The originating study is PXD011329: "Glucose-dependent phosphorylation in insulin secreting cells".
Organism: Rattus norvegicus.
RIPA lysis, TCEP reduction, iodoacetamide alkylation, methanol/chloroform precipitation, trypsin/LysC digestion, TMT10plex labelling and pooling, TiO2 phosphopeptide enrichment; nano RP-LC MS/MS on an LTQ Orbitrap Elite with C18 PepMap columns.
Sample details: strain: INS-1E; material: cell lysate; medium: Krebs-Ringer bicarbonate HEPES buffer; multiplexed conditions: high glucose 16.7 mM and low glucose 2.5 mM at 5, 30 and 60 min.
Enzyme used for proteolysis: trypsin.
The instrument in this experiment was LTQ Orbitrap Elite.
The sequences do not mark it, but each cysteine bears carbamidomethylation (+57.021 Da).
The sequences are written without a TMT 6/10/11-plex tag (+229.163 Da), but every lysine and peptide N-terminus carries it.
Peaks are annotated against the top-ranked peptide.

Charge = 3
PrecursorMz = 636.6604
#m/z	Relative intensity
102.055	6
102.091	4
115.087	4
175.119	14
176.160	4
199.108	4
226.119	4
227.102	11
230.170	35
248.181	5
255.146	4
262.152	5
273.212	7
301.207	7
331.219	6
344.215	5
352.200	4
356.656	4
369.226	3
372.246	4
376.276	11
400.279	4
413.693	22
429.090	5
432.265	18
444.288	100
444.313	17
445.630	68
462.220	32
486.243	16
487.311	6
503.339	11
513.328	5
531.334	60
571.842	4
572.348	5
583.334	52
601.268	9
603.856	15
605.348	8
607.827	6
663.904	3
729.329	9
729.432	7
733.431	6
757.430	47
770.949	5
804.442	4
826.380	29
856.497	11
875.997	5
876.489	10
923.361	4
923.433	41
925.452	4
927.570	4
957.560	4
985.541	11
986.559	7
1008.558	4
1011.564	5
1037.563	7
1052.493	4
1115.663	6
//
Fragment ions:
102.055  immonium E
175.119  y1
199.108  int(PE-CO)
226.119  int(PQ)
227.102  int(PE)
230.170  whole tag
262.152  y2
331.219  b1
356.656  y6-NH3++
413.693  y7++
432.265  b2
462.220  y8++
486.243  y4
503.339  a3
513.328  b3-H2O
531.334  b3
601.268  y5
729.329  y6
729.432  a5
757.430  b5
826.380  y7
856.497  b6
923.433  y8
985.541  b7
Call: TTVPEVEPPQDSHSR
Confidence: 99%
Chemical formula: C78[13C]4H131N22[15N]O29; Precursor mass error: +0.3 ppm; Intensity explained: 49%; Backbone bonds with an ion: 12 of 14; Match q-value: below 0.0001; Neutral mass: 1906.959 Da; Order taken from the database: P4-E5, S12-H13